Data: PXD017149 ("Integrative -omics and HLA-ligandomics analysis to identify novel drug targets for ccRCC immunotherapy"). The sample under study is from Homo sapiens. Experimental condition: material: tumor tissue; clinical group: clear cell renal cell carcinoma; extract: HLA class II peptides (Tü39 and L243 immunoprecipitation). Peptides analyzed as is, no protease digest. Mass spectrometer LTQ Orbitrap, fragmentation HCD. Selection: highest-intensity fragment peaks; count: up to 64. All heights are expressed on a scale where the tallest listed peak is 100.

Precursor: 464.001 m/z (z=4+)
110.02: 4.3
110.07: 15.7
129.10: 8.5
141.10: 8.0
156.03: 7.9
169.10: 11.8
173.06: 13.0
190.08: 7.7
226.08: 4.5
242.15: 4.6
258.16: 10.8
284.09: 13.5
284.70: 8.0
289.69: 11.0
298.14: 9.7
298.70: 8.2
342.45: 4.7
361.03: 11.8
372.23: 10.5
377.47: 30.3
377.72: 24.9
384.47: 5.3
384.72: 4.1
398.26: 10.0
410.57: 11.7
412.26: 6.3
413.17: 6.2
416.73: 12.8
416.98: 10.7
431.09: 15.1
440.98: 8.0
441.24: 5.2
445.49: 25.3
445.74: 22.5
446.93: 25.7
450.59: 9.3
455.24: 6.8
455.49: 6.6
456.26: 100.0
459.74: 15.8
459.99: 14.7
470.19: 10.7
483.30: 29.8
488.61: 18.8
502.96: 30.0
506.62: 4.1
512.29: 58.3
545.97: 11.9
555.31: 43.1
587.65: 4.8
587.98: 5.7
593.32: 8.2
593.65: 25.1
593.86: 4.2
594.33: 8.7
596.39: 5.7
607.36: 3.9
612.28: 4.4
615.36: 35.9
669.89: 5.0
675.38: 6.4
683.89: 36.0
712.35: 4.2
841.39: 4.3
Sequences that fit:
1) RTPKIQVYSRHPAENG (99%)
Theoretical neutral mass: 1851.9704 Da | Matched intensity: 55% | Bond coverage: 10 of 15 | Protein: Beta-2-microglobulin (B2M, P61769) | Protein's organism: Homo sapiens | Precursor neutral mass: 1851.975 Da
Ion assignments:
110.02: 4.3 [unassigned]
110.07: 15.7 [imm H]
129.10: 8.5 [unassigned]
141.10: 8.0 [internal-PA-CO]
156.03: 7.9 [unassigned]
169.10: 11.8 [internal-PA]
173.06: 13.0 [y2-NH3]
190.08: 7.7 [y2]
226.08: 4.5 [unassigned]
242.15: 4.6 [internal-IQ]
258.16: 10.8 [b2]
284.09: 13.5 [unassigned]
284.70: 8.0 [unassigned]
289.69: 11.0 [b5-H2O++]
298.14: 9.7 [internal-PAE]
298.70: 8.2 [b5++]
342.45: 4.7 [unassigned]
361.03: 11.8 [unassigned]
372.23: 10.5 [unassigned]
377.47: 30.3 [unassigned]
377.72: 24.9 [unassigned]
384.47: 5.3 [unassigned]
384.72: 4.1 [unassigned]
398.26: 10.0 [unassigned]
410.57: 11.7 [b10+++]
412.26: 6.3 [b7++]
413.17: 6.2 [unassigned]
416.73: 12.8 [unassigned]
416.98: 10.7 [unassigned]
431.09: 15.1 [unassigned]
440.98: 8.0 [unassigned]
441.24: 5.2 [unassigned]
445.49: 25.3 [unassigned]
445.74: 22.5 [unassigned]
446.93: 25.7 [unassigned]
450.59: 9.3 [unassigned]
455.24: 6.8 [unassigned]
455.49: 6.6 [unassigned]
456.26: 100.0 [b11+++]
459.74: 15.8 [parent-NH3++++]
459.99: 14.7 [parent-NH3++++ iso1]
470.19: 10.7 [y5-NH3]
483.30: 29.8 [b4]
488.61: 18.8 [b12+++]
502.96: 30.0 [unassigned]
506.62: 4.1 [unassigned]
512.29: 58.3 [b13+++]
545.97: 11.9 [unassigned]
555.31: 43.1 [b14+++]
587.65: 4.8 [unassigned]
587.98: 5.7 [unassigned]
593.32: 8.2 [b15+++]
593.65: 25.1 [unassigned]
593.86: 4.2 [unassigned]
594.33: 8.7 [unassigned]
596.39: 5.7 [b5]
607.36: 3.9 [unassigned]
612.28: 4.4 [unassigned]
615.36: 35.9 [b10++]
669.89: 5.0 [unassigned]
675.38: 6.4 [b11-NH3++]
683.89: 36.0 [b11++]
712.35: 4.2 [unassigned]
841.39: 4.3 [unassigned]